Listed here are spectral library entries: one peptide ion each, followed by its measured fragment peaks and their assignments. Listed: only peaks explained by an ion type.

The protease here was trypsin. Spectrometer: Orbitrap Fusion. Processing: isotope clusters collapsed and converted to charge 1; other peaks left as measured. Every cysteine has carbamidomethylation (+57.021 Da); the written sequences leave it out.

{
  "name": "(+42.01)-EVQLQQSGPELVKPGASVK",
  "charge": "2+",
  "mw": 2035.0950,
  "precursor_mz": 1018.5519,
  "peak_list": [[101.071, 112, "imm(Q)"], [129.103, 61, "y1-H2O"], [130.086, 57, "y1-NH3"], [147.113, 94, "y1"], [172.061, 61, "b1"], [271.129, 414, "b2"], [333.214, 64, "y3"], [370.209, 133, "internal-QLQ"], [399.186, 631, "b3"], [412.220, 62, "internal-PGASV"], [512.272, 450, "b4"], [540.316, 67, "y6-H2O"], [558.325, 1000, "y6"], [686.420, 398, "y7"], [768.389, 59, "b6"], [785.491, 105, "y8"], [855.425, 82, "b7"], [1009.547, 110, "p-H2O 2+"], [1010.034, 92, "p-NH3 2+"], [1181.685, 301, "y12"], [1268.724, 374, "y13"], [1379.760, 144, "y14-NH3"], [1396.782, 111, "y14"], [1507.814, 95, "y15-NH3"]]
}
Confidence: 0.99

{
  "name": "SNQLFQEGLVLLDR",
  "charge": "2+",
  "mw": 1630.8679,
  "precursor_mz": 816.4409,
  "peak_list": [[101.071, 1000, "imm(Q)"], [120.081, 171, "imm(F)"], [175.119, 511, "y1"], [202.082, 336, "b2"], [242.150, 143, "internal-QL"], [313.115, 147, "b3-NH3"], [330.140, 671, "b3"], [516.310, 281, "y4"], [785.486, 394, "y7"], [914.519, 147, "y8"], [1042.584, 567, "y9"], [1189.639, 872, "y10"], [1302.737, 155, "y11"]]
}
Confidence: 0.99